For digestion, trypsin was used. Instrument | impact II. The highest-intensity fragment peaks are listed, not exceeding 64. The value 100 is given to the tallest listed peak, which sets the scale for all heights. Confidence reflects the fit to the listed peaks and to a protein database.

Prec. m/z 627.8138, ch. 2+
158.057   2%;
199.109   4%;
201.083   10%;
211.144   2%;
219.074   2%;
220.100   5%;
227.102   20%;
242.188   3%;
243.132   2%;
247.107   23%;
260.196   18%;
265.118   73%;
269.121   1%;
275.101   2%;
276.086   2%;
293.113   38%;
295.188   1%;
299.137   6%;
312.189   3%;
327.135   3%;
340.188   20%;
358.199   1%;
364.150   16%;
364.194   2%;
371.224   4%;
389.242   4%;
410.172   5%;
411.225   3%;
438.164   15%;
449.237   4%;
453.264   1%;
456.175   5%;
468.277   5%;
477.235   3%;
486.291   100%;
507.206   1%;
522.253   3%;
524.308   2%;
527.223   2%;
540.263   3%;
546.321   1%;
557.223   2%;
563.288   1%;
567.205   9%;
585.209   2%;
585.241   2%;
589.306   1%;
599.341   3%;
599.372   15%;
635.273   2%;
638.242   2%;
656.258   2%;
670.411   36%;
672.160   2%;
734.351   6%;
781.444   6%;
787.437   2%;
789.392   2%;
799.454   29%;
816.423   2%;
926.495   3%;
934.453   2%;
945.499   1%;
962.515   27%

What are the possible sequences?
EYYEALPELK - secure

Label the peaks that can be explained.
486.291 is y4; 265.118 is a2; 293.113 is b2; 670.411 is y6; 799.454 is y7; 962.515 is y8; 227.102 is int PE; 340.188 is int LPE; 260.196 is y2; 364.150 is int YEA; 438.164 is b3-H2O; 599.372 is y5; 567.205 is b4-H2O; 781.444 is y7-H2O; 299.137 is int YY-CO; 468.277 is y4-H2O; 456.175 is b3; 199.109 is int PE-CO; 389.242 is y3; 371.224 is y3-H2O; 477.235 is int YEAL; 327.135 is int YY; 411.225 is int EALP; 275.101 is b2-H2O; 557.223 is a4; 243.132 is int EL; 211.144 is int LP; 656.258 is b5; 638.242 is b5-H2O; 585.209 is b4; 945.499 is y8-NH3; 563.288 is y9++

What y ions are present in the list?
y2, y3, y4, y5, y6, y7, y8 and y9.

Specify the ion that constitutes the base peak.
The m/z 486.291 peak is y4, meaning the last 4 residues (PELK), charge 1+.